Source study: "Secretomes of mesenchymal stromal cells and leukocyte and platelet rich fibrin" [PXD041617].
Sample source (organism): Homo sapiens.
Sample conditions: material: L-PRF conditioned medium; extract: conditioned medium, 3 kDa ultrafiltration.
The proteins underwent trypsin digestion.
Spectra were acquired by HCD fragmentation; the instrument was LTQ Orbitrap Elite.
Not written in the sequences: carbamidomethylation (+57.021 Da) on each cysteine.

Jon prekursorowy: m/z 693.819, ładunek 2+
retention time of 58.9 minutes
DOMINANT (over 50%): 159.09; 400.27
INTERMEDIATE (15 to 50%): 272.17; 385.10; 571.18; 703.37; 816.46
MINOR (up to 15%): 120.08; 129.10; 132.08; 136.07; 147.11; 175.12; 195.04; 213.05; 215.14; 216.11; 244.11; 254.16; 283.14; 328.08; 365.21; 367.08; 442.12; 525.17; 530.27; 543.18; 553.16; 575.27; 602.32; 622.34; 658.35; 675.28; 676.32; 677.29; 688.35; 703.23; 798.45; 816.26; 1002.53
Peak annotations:
ion	m/z
y(1) +K	147.11
y(3) +PR	400.27
y(5) +SD	602.32
y(6) +T	703.37
y(7) +L	816.46
y(8) +W	1002.53
y(9)(2+) +G	530.27
b(2) +DN(-nh3)	213.05
b(3) +D	328.08
b(4) +G	385.10
b(5) +W	571.18
y(1)-H2O	129.10
y(7)-H2O	798.45
b(2)-H2O	195.04
b(4)-H2O	367.08
b(5)-H2O	553.16
a(5)	543.18
int. LT	215.14
int. GW-CO	216.11
int. GW	244.11
int. PR	254.16
immonium W	159.09
Proposed peptides:
1. DN(-nh3)DGWLTSDPRK - 0.75
Measured neutral mass: 1385.623 Da